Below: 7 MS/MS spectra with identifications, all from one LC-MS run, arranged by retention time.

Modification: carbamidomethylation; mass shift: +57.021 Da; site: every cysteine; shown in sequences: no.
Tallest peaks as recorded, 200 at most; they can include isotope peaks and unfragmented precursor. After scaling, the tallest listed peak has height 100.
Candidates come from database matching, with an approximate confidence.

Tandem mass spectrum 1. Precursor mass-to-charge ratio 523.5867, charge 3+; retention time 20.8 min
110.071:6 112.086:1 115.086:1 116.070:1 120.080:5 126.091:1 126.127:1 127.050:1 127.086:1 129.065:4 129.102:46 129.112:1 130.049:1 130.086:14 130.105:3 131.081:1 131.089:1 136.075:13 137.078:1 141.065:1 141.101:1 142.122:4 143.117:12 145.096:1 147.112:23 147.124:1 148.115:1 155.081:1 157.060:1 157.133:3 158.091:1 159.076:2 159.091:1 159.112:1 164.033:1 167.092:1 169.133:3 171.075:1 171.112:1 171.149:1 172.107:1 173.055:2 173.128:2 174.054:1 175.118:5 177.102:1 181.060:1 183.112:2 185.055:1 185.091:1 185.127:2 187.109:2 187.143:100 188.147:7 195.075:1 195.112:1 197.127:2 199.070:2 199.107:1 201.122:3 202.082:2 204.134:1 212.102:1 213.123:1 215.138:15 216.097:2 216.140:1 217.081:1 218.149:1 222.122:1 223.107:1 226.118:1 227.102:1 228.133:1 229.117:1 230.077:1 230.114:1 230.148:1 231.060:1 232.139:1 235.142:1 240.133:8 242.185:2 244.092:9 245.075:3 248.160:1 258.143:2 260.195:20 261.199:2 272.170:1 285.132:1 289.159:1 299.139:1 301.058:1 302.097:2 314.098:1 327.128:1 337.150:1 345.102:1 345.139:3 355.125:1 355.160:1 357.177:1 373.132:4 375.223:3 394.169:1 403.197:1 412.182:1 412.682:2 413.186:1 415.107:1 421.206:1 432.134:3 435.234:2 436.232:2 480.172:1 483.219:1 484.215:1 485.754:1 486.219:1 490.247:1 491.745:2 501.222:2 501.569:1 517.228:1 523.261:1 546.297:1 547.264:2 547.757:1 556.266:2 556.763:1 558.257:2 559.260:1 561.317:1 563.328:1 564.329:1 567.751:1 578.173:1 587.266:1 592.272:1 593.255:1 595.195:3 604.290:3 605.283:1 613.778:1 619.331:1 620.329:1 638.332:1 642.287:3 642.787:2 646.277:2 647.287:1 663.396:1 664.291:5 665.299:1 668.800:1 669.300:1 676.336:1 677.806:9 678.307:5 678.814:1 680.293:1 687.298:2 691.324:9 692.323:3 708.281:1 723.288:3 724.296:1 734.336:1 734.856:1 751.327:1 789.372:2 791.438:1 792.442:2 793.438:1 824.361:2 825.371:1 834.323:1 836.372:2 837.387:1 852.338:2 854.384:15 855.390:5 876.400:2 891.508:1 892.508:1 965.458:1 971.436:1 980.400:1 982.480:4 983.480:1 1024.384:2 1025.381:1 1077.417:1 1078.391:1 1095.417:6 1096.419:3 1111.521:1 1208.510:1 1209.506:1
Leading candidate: TLAGDEKYSNDDIK - secure
PTMs: none; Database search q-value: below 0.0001; From protein: 4-hydroxy-tetrahydrodipicolinate reductase (PTTT1_LOCUS26405, A0A8J9SAJ4); Residues: 183-196; Neutral mass: 1567.738 Da
Explained peaks:
129.065	internal AG
129.102	y1-H2O
130.086	y1-NH3
131.089	y1-NH3 M+1
136.075	immonium Y
137.078	immonium Y M+1
147.112	y1
148.115	y1 M+1
157.133	internal LA-CO
173.055	internal GD
185.127	internal LA
187.143	a2
188.147	a2 M+1
197.127	b2-H2O
201.122	internal DI-CO
202.082	internal SN
215.138	b2
216.140	b2 M+1
217.081	internal DE-CO
229.117	internal DI
230.077	internal ND
230.148	internal EK-CO
231.060	internal DD
240.133	internal EK-H2O
242.185	y2-H2O
244.092	internal AGD
245.075	internal DE
258.143	internal EK
260.195	y2
261.199	y2 M+1
302.097	internal GDE
345.102	internal NDD
357.177	internal LAGD
373.132	internal AGDE
375.223	y3
403.197	internal EKY-H2O
421.206	internal EKY
432.134	internal SNDD
480.172	internal YSND
490.247	y4
491.745	y8++
547.264	y9-H2O++
556.266	y9++
556.763	y9++ M+1
587.266	b6
604.290	y5
613.778	y10++
642.287	y11++
642.787	y11++ M+1
646.277	b12-H2O++
668.800	y12-H2O++
669.300	y12-H2O++ M+1
677.806	y12++
678.307	y12++ M+1
678.814	y12++ M+2
691.324	y6
692.323	y6 M+1
836.372	y7-H2O
854.384	y7
855.390	y7 M+1
965.458	b9
982.480	y8
983.480	y8 M+1
1111.521	y9

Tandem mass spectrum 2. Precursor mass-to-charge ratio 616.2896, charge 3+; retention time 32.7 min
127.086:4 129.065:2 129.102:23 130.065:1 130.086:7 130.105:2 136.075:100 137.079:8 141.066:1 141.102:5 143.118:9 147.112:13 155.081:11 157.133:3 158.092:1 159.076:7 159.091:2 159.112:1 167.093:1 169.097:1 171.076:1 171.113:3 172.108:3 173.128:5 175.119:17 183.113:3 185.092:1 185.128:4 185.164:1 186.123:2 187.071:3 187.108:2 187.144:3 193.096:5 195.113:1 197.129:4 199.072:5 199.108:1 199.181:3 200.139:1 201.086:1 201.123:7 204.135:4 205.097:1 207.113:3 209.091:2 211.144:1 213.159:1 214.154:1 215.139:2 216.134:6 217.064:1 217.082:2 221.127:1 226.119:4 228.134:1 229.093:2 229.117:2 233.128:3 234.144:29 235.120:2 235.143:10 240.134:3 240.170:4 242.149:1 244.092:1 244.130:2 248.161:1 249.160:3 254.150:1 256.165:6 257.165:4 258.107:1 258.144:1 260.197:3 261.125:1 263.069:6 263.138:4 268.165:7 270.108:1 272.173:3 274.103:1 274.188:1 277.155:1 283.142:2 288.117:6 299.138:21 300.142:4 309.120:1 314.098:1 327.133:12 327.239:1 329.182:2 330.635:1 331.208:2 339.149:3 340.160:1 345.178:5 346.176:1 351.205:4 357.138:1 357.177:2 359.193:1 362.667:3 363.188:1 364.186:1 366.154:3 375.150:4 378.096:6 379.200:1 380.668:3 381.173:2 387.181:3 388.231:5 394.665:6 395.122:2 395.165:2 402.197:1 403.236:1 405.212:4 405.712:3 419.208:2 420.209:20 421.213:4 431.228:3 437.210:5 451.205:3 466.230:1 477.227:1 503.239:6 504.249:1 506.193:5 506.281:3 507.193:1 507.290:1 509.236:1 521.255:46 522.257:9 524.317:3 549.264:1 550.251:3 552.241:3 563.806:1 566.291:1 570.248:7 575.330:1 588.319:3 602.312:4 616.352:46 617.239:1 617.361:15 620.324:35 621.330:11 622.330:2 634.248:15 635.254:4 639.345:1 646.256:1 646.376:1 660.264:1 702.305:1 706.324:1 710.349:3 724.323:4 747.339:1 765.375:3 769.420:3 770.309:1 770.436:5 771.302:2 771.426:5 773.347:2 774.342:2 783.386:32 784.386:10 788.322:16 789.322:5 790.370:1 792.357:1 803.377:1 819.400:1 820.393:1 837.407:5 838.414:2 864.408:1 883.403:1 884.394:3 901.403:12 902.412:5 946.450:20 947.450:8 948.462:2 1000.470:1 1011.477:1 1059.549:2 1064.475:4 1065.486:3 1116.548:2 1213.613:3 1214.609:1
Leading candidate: M(+15.99)DDKQPGIYYVTGESK - secure
PTMs: oxidation on M1; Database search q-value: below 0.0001; From protein: Heat shock protein 90 (Q5DK78); Residues: 438-453; Neutral mass: 1845.847 Da
Explained peaks:
127.086	internal PG-CO
129.102	y1-H2O
130.086	y1-NH3
130.105	y1-H2O M+1
136.075	immonium Y
137.079	immonium Y M+1
141.066	internal TG-H2O
143.118	internal GI-CO
147.112	y1
155.081	internal PG
159.076	internal TG
171.113	internal GI
173.128	internal VT-CO
183.113	internal VT-H2O
187.071	internal GE
199.072	b2-CH4SO
201.123	internal VT
216.134	y2-H2O
217.082	internal ES
226.119	internal QP
234.144	y2
235.143	internal YV-CO
240.134	internal VTG-H2O
244.130	internal DK
249.160	internal IY-CO
258.144	internal VTG
263.069	b2
263.138	internal YV
268.165	internal PGI
270.108	internal TGE-H2O
274.103	internal GES
277.155	internal IY
283.142	internal QPG
288.117	internal TGE
299.138	internal YY-CO
300.142	internal YY-CO M+1
314.098	b3-CH4SO
327.133	internal YY
345.178	y3-H2O
346.176	internal YVT-H2O
363.188	y3
364.186	internal YVT
366.154	b6++
375.150	internal TGES
378.096	b3
394.665	b7++
395.165	b7++ M+1
402.197	y4-H2O
420.209	y4
421.213	y4 M+1
431.228	internal PGIY
451.205	b8++
503.239	y5-H2O
506.193	b4
507.193	b4 M+1
521.255	y5
522.257	y5 M+1
570.248	b5-CH4SO
602.312	y6-H2O
620.324	y6
621.330	y6 M+1
622.330	y6 M+2
634.248	b5
635.254	b5 M+1
724.323	b7-CH4SO
765.375	y7-H2O
770.309	b7-H2O
771.302	b7-NH3
783.386	y7
784.386	y7 M+1
788.322	b7
789.322	b7 M+1
837.407	b8-CH4SO
838.414	b8-CH4SO M+1
883.403	b8-H2O
901.403	b8
902.412	b8 M+1
946.450	y8
947.450	y8 M+1
1000.470	b9-CH4SO
1064.475	b9
1065.486	b9 M+1
1116.548	y10
1213.613	y11
1214.609	y11 M+1

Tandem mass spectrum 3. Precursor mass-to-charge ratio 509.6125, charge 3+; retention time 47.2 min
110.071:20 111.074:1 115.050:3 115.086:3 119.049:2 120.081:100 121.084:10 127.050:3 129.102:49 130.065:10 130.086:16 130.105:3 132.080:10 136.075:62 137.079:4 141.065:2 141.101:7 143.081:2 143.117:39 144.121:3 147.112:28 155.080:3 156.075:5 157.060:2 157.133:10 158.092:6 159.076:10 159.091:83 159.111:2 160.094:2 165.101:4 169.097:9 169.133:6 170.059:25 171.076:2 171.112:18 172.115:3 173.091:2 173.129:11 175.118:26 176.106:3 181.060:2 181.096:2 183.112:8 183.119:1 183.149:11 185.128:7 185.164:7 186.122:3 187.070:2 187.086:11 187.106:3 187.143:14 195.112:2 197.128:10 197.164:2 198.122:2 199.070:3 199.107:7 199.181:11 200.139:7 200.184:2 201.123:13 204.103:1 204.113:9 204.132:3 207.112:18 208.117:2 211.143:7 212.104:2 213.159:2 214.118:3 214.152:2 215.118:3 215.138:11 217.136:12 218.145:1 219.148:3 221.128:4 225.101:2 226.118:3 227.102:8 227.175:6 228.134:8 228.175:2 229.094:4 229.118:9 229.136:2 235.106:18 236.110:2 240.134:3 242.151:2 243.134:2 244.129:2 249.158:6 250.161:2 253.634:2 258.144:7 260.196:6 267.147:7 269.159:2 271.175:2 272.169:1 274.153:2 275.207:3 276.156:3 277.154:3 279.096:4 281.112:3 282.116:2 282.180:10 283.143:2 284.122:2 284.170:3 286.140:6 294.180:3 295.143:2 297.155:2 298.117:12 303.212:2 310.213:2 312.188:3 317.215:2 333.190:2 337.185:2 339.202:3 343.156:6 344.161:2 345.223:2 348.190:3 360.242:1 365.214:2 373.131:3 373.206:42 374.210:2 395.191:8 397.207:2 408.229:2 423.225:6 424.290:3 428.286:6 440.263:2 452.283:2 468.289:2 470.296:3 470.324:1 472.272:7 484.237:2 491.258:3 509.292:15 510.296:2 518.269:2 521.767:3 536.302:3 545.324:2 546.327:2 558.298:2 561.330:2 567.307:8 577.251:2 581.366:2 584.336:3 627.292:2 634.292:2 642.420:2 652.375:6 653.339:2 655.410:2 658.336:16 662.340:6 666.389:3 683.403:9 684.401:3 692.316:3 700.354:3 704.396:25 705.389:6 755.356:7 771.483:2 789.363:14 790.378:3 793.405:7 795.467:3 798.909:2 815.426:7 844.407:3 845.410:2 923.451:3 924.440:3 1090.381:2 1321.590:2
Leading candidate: KLLDNVWGEVPEK - secure
PTMs: none; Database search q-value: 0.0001; From protein: ABC transporter domain-containing protein (PTTT1_LOCUS159, A0A8J9TC08); Residues: 10-22; Neutral mass: 1525.816 Da
Explained peaks:
129.102	y1-H2O
130.065	y2-NH3++
130.086	y1-NH3
130.105	y1-H2O M+1
147.112	y1
159.091	immonium W
160.094	immonium W M+1
169.133	b3-H2O++
187.106	y3++
258.144	y2-H2O
276.156	y2
286.140	internal GEV
343.156	internal LDN
344.161	internal LDN M+1
373.206	y3
374.210	y3 M+1
452.283	b4-H2O
470.296	b4
472.272	y4
567.307	b5-NH3
584.336	b5
655.410	a6
658.336	y6
683.403	b6
684.401	b6 M+1
844.407	y7
845.410	y7 M+1

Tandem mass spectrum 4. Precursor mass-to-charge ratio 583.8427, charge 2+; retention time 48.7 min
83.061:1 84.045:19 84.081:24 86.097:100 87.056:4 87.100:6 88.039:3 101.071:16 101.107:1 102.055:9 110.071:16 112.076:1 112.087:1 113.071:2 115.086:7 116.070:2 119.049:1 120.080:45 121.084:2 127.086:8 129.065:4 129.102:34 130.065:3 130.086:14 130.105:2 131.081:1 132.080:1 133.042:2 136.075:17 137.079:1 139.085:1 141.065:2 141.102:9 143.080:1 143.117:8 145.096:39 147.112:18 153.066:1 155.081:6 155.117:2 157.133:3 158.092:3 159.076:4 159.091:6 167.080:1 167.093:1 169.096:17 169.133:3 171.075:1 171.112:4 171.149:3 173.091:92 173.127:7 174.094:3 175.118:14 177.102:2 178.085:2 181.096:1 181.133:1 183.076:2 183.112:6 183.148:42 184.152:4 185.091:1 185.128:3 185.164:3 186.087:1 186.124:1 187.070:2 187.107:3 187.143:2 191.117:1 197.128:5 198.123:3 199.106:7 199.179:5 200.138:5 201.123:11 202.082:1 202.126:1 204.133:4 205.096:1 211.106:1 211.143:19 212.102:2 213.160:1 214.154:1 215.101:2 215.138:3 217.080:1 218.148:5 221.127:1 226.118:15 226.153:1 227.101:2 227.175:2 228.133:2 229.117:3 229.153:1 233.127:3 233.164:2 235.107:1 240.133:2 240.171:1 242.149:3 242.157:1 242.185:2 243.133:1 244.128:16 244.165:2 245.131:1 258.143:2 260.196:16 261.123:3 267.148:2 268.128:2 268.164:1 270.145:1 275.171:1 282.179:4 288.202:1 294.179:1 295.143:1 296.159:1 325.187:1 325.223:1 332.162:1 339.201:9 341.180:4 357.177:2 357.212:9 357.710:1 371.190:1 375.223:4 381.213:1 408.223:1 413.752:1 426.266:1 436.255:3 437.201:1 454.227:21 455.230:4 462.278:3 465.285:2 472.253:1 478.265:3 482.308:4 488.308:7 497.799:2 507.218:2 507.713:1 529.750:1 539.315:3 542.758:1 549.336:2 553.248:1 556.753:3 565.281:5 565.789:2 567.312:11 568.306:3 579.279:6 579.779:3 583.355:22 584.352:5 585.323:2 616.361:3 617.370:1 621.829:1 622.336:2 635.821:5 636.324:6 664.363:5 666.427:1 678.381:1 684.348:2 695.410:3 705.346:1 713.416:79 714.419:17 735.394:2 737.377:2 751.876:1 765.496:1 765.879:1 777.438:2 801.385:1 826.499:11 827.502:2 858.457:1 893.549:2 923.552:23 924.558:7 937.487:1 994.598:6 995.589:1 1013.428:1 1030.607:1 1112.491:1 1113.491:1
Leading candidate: TAAPLPQLDLK - secure
PTMs: none; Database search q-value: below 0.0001; Neutral mass: 1165.671 Da
Explained peaks:
84.045	immonium Q-NH3
84.081	immonium K-NH3
86.097	immonium L/I
87.100	immonium L/I M+1
88.039	immonium D
101.071	immonium Q
101.107	immonium K
115.086	internal AA-CO
129.102	y1-H2O
130.086	y1-NH3
130.105	y1-H2O M+1
141.102	internal AP-CO
143.080	internal AA
145.096	a2
147.112	y1
155.081	b2-H2O
169.096	internal AP
173.091	b2
174.094	b2 M+1
183.148	internal PL-CO
184.152	internal PL-CO M+1
201.123	internal LD-CO
202.126	internal LD-CO M+1
211.143	internal PL
214.154	internal QL-CO
226.118	b3-H2O
229.117	internal LD
240.133	internal AAP
242.149	internal QL
242.185	y2-H2O
244.128	b3
245.131	b3 M+1
260.196	y2
282.179	internal APL
339.201	internal LPQ
341.180	b4
357.177	internal QLD
357.212	y6++
357.710	y6++ M+1
375.223	y3
413.752	y7++
436.255	b5-H2O
454.227	internal PQLD
455.230	internal PQLD M+1
462.278	y8++
488.308	y4
497.799	y9++
549.336	internal PLPQL
567.312	internal PQLDL
616.361	y5
664.363	internal PLPQLD
695.410	y6-H2O
713.416	y6
714.419	y6 M+1
826.499	y7
827.502	y7 M+1
923.552	y8
924.558	y8 M+1

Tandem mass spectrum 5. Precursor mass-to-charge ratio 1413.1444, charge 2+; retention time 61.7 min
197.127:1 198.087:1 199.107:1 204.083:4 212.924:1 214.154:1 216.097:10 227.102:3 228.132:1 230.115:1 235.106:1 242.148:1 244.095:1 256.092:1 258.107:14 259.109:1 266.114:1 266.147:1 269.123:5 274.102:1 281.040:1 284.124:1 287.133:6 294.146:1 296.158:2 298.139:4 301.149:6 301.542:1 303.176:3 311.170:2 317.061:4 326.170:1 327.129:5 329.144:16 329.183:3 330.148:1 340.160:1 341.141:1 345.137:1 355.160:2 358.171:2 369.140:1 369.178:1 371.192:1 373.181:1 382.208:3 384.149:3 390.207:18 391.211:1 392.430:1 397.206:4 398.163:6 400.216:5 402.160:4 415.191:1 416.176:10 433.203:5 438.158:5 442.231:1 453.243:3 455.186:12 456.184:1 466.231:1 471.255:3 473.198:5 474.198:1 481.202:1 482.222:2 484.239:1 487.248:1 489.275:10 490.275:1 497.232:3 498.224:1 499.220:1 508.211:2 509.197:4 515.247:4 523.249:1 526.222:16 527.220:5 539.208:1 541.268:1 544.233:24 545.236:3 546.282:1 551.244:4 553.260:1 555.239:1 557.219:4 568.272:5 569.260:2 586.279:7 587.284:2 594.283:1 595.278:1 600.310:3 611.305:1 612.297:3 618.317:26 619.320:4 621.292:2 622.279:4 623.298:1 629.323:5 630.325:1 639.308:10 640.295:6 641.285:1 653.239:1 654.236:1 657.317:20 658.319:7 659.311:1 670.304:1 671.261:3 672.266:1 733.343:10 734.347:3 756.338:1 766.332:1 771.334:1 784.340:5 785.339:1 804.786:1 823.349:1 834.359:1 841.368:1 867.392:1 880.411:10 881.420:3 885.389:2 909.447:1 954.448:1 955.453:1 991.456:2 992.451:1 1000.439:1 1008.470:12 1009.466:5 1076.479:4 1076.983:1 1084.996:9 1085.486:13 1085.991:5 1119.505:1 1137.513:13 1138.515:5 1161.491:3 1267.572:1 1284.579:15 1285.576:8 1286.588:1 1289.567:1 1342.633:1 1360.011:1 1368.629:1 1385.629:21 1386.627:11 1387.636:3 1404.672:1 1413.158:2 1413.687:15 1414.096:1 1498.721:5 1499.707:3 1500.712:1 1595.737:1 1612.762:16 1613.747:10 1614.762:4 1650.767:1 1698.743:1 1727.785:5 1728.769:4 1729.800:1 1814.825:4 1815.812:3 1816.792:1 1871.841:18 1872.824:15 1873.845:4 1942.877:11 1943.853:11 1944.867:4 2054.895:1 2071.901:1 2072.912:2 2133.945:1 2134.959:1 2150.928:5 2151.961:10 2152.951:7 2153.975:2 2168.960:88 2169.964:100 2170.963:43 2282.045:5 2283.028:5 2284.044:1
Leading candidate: AADASQIPEAGSDNLTFEQFDEVSQR - secure
PTMs: none; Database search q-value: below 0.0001; From protein: Uncharacterized protein (PHATRDRAFT_45653, B7FYE8); Residues: 401-426; Neutral mass: 2824.274 Da
Explained peaks:
198.087	internal SQ-H2O
199.107	internal PE-CO
214.154	internal QI-CO
216.097	internal SQ
227.102	internal PE
228.132	internal NL
230.115	a3
242.148	internal QI
256.092	internal DAS-H2O
258.107	b3
259.109	b3 M+1
269.123	internal ASQ-H2O
274.102	internal DAS
287.133	internal ASQ
298.139	internal PEA
301.149	a4
303.176	y2
311.170	internal SQI-H2O
329.144	b4
329.183	internal SQI
330.148	b4 M+1
345.137	internal ADAS
355.160	internal PEAG
373.181	y3-NH3
390.207	y3
391.211	y3 M+1
398.163	b5-H2O
400.216	internal ASQI
402.160	internal DASQ
416.176	b5
489.275	y4
490.275	y4 M+1
526.222	b6-H2O
527.220	b6-H2O M+1
544.233	b6
545.236	b6 M+1
557.219	internal PEAGSD
600.310	y5-H2O
618.317	y5
619.320	y5 M+1
629.323	a7
630.325	a7 M+1
639.308	b7-H2O
640.295	b7-NH3
657.317	b7
658.319	b7 M+1
733.343	y6
734.347	y6 M+1
880.411	y7
881.420	y7 M+1
954.448	b10
955.453	b10 M+1
1008.470	y8
1009.466	y8 M+1
1076.479	y19-NH3++
1076.983	y19-NH3++ M+1
1119.505	y9-H2O
1137.513	y9
1138.515	y9 M+1
1284.579	y10
1285.576	y10 M+1
1286.588	y10 M+2
1385.629	y11
1386.627	y11 M+1
1387.636	y11 M+2
1498.721	y12
1595.737	y13-NH3
1612.762	y13
1727.785	y14
1814.825	y15
1871.841	y16
1942.877	y17
2054.895	y18-NH3
2071.901	y18
2072.912	y18 M+1
2168.960	y19
2169.964	y19 M+1
2170.963	y19 M+2
2282.045	y20

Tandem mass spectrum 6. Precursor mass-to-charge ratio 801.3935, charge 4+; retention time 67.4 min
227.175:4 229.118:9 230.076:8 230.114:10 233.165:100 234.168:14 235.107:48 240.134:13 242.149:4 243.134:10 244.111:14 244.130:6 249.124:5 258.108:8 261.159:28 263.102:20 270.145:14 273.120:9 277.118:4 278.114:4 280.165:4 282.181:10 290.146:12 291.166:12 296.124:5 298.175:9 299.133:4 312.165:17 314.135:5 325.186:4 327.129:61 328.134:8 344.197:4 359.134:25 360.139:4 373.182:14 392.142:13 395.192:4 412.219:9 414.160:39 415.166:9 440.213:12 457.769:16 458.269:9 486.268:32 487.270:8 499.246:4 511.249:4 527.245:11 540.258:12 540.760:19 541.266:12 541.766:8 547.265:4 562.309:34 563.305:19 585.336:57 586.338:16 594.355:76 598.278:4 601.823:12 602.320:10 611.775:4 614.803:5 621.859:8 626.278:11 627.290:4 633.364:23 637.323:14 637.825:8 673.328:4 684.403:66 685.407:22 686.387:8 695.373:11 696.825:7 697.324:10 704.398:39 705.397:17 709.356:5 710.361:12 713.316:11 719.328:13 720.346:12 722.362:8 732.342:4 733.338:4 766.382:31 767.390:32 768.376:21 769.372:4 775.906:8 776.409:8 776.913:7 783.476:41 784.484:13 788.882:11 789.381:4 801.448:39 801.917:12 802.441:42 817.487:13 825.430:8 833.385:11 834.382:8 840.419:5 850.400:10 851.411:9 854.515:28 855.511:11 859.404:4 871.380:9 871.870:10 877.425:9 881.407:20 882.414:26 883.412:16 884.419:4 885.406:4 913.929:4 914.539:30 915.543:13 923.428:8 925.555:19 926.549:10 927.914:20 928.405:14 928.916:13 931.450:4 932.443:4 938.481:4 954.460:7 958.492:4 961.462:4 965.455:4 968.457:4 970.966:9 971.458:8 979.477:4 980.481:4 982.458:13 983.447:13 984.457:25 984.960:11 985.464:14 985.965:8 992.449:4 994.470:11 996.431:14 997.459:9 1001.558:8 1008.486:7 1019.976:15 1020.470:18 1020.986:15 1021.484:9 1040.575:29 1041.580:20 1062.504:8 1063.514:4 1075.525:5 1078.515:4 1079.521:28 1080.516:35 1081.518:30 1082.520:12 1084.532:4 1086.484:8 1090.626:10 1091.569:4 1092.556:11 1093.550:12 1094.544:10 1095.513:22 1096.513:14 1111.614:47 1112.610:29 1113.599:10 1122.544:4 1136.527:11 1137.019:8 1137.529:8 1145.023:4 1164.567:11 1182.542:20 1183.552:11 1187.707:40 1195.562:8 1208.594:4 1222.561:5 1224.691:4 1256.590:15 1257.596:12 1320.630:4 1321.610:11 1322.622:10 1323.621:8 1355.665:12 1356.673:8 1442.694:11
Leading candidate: DFEAGLGEACFHHNVGLLAYSPLAAGTLSGK - probable
PTMs: only the fixed ones; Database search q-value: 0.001; From protein: NADP-dependent oxidoreductase domain-containing protein (PHATRDRAFT_42255, B7G8U4); Residues: 215-245; Neutral mass: 3201.545 Da
Explained peaks:
235.107	a2
263.102	b2
291.166	y3
392.142	b3
457.769	y10++
458.269	y10++ M+1
562.309	y6
633.364	y7
686.387	y8-H2O
704.398	y8
705.397	y8 M+1
817.487	y9
871.380	b16++
914.539	y10
915.543	y10 M+1
927.914	b17++
984.457	b18++
984.960	b18++ M+1
985.464	b18++ M+2
985.965	b18++ M+3
1001.558	y11
1019.976	b19++
1020.470	b19++ M+1
1136.527	b21-NH3++
1137.019	b21-NH3++ M+1
1137.529	b21-NH3++ M+2
1145.023	b21++

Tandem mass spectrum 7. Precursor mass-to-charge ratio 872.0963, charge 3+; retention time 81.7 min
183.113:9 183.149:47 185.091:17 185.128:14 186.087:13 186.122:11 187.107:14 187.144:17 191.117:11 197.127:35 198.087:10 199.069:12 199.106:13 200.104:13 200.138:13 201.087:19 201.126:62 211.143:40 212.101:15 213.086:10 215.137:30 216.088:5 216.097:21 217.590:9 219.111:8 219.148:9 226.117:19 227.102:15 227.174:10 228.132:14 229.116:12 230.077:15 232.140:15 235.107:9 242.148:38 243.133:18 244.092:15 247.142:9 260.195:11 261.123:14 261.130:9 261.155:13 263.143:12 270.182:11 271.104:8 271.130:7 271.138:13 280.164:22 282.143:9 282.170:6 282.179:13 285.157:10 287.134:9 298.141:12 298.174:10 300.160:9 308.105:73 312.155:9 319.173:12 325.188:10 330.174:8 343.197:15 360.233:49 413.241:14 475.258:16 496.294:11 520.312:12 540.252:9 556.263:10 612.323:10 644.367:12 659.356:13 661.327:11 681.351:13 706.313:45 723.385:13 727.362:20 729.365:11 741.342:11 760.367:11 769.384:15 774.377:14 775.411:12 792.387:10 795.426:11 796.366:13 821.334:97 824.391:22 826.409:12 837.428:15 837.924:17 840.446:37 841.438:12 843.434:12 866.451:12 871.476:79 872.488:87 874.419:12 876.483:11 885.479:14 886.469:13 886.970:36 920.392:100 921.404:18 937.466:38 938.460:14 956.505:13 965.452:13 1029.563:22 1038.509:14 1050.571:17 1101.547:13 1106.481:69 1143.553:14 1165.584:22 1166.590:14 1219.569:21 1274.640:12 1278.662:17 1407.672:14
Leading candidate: ALAEQVDLPESIELWVDNSGESGR - probable
PTMs: none; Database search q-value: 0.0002; From protein: Uncharacterized protein (PTTT1_LOCUS26110, A0A8J9T723); Residues: 105-128; Neutral mass: 2613.267 Da
Explained peaks:
185.128	b2
216.097	y4-NH3++
232.140	y2
319.173	y3
556.263	internal PESIE
706.313	y7
727.362	b7
821.334	y8
840.446	b8
920.392	y9
1106.481	y10
1219.569	y11

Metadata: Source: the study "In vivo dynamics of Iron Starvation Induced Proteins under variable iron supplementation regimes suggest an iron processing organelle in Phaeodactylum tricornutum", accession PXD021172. Taxon: Phaeodactylum tricornutum. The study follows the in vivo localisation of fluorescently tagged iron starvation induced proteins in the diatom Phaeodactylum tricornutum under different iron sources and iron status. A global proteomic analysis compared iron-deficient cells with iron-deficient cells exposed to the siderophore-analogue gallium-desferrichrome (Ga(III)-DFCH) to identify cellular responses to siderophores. Protein cleavage by trypsin. Mass spectrometer used: Q Exactive Plus.